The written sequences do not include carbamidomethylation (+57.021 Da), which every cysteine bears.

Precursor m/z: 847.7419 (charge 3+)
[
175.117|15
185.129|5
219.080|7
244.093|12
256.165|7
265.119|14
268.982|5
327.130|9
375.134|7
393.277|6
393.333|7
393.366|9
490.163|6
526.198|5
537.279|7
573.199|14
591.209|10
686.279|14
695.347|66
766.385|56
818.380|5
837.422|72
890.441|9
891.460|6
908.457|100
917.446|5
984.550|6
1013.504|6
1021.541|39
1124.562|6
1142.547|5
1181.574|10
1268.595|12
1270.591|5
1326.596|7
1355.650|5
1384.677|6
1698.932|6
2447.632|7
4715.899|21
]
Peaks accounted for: 175.117 [y1+]; 537.279 [y4+]; 695.347 [y6+]; 766.385 [y7+]; 837.422 [y8+]; 908.457 [y9+]; 1021.541 [y10+]; 1181.574 [y11+]; 1268.595 [y12+]; 375.134 [b3+]; 490.163 [b4+]; 591.209 [b5+]; 890.441 [y9-H2O+]; 573.199 [b5-H2O+]; 686.279 [b6-H2O+]; 1142.547 [b11-NH3+]; 219.080 [a2+]; 185.129 [internal IA]; 244.093 [internal QD]; 256.165 [internal IAA]
Putative peptide: DMQDTIIAAVTNSCIAAAGTSFQR (confident, 99%)
Mods: only the fixed ones
Elemental formula: C105H173N31O38S2
Theoretical neutral mass: 2540.1999 Da
Backbone bonds with an ion: 12 of 23
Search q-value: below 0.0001
Protein match: Beta-galactosidase (lacZ, A0A0B7GXG2)
Precursor neutral mass: 2540.204 Da

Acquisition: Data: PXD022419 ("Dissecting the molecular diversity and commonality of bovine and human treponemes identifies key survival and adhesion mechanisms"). Sample details: organism: Treponema phagedenis; material: cell pellet. The digesting enzyme was trypsin. The instrument used was Q Exactive.